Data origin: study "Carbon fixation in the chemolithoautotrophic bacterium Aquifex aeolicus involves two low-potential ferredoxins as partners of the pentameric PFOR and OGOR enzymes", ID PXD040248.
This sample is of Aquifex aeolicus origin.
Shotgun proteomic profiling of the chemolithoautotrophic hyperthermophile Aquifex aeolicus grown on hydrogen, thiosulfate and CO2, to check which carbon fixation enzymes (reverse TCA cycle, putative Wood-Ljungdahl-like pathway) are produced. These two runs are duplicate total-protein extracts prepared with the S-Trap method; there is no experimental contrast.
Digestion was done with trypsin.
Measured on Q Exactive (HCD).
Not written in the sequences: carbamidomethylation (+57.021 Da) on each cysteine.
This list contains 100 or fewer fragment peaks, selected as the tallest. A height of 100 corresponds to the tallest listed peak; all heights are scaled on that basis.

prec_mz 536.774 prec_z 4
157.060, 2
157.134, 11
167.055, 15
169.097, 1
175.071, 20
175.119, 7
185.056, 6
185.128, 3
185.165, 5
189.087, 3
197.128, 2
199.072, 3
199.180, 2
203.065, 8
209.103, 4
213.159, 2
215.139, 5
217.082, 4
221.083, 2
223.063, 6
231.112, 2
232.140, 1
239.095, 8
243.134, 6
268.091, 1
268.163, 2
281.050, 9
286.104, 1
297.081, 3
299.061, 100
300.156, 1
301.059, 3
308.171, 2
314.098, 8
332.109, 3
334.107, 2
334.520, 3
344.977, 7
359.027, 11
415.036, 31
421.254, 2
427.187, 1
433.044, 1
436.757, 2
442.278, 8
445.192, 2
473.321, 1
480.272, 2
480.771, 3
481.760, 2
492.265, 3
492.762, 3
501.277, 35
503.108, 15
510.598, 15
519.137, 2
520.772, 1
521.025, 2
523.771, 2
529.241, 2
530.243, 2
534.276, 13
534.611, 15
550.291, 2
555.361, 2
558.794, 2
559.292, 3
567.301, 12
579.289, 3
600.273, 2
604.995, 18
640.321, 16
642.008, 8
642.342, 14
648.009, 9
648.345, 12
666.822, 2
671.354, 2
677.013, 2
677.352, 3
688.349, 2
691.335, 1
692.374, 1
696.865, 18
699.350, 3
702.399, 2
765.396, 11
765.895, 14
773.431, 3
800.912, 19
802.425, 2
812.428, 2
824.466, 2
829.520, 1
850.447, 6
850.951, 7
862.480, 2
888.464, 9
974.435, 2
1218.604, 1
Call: DSELVAHLYDERNEAVKR
Est. probability: 0.99
Other possibilities: none in contention
Share of listed intensity explained: 46%
Bonds covered: 13 of 17
Species: Aquifex aeolicus
Neutral mass: 2143.067 Da
Order not shown by the fragments: R12-E14, A15-K17
Peak identities: 501.277: y8^2 | 175.071: a2 | 800.912: y13^2 | 696.865: y11^2 | 604.995: y15^3 | 640.321: y10^2 | 534.611: y13^3 13C | 510.598: y12^3 | 765.895: y12^2 13C | 534.276: y13^3 | 567.301: y14^3 | 648.345: y16^3 13C | 765.396: y12^2 | 648.009: y16^3 | 314.098: b3-18 | 203.065: b2 | 850.951: y14^2 13C | 175.119: y1 | 850.447: y14^2 | 185.056: b2-18 | 332.109: b3 | 492.762: y8-17^2 | 334.520: y8^3 | 677.352: y17^3 13C | 492.265: y8-18^2 | 559.292: y9^2 13C | 421.254: LVAH internal | 688.349: y11-17^2 | 308.171: VAH internal | 558.794: y9^2 | 677.013: y17^3 | 436.757: y7^2 | 529.241: HLYD internal | 445.192: b4 | 473.321: y4 | 300.156: EAV internal | 427.187: b4-18